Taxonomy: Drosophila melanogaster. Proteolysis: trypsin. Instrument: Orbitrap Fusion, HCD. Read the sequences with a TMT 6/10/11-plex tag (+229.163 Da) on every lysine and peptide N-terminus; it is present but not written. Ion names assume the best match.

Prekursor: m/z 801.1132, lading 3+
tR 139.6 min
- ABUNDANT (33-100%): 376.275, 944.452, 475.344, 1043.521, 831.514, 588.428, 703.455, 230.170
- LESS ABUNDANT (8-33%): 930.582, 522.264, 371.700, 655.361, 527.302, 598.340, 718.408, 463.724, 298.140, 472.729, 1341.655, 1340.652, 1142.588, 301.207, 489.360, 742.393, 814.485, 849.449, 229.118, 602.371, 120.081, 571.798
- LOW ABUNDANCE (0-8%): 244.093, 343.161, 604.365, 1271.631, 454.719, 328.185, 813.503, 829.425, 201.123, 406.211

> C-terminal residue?
K, lysine.

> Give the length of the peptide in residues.
19 residues long.

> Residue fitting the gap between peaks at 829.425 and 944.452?
The peaks are 115.027 apart, matching aspartate (D) with residue mass 115.027.

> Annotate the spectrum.
376.275: y1 +K; 475.344: y2 +V; 588.428: y3 +L; 703.455: y4 +D; 831.514: y5 +Q; 930.582: y6 +V; 301.207: b1 +A; 527.302: b3 +PE; 598.340: b4 +A; 655.361: b5 +G; 742.393: b6 +S; 829.425: b7 +S; 944.452: b8 +D; 1043.521: b9 +V; 1142.588: b10 +V; 1271.631: b11 +E; 813.503: y5-H2O; 814.485: y5-NH3; 1340.652: b12-H2O; 201.123: internal-SL; 229.118: internal-VE; 244.093: internal-QD; 298.140: internal-PEA; 328.185: internal-VVE; 343.161: internal-VQD; 230.170: intact tag; 1341.655: b12-H2O 13C

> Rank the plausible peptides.
APEAGSSDVVESLVQDLVK [99%]

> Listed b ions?
b1, b3, b4, b5, b6, b7, b8, b9, b10 and b11.

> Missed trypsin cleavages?
Zero.

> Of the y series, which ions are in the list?
y1, y2, y3, y4, y5 and y6.